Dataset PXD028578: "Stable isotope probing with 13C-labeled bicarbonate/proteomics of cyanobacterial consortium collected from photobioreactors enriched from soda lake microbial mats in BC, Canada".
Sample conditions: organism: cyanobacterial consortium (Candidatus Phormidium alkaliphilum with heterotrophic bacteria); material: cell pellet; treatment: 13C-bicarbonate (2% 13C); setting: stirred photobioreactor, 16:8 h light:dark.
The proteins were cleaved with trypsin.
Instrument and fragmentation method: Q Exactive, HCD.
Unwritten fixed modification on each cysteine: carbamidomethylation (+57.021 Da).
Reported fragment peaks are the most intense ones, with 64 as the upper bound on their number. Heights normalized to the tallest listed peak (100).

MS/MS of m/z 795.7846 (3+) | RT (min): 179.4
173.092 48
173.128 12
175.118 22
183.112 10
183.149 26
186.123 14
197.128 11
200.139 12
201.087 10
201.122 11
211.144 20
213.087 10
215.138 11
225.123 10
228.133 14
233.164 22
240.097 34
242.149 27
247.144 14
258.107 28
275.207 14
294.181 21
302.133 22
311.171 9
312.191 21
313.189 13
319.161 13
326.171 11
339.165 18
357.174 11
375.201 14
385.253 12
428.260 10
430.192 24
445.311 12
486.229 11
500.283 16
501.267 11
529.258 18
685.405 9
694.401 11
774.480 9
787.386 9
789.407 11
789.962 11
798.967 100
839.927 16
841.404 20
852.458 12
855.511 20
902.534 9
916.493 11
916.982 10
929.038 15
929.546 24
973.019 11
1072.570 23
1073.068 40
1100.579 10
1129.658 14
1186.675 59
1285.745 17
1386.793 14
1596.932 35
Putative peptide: TAEQVFIPLTVGGGIQSLEGIKK
Conf.: 0.99
Could also be: none close
PTMs: none
Formula: C108H181N27O33
Precursor mass error: +0.2 ppm
Share of listed intensity explained: 51%
Backbone bonds with an ion: 14 of 22
Neutral mass: 2384.332 Da
Residues the ladder does not order: T1-A2, P8-L9, G13-I15, S17-E19, G20-I21
Ion assignments: 173.09 b2, 228.13 int GGI, 275.21 y2, 294.18 int PLT-H2O, 302.13 b3, 312.19 int PLT, 339.17 int EQV-H2O, 357.17 int EQV, 375.20 int QVF, 430.19 b4, 445.31 y4, 501.27 a5, 529.26 b5, 774.48 y7, 789.41 b7, 789.96 y16-H2O++, 798.97 y16++, 855.51 y17++, 902.53 y8, 929.04 y18++, 929.55 y18++ isotope, 1100.58 b10, 1129.66 y11, 1186.68 y12, 1285.75 y13, 1386.79 y14, 1596.93 y16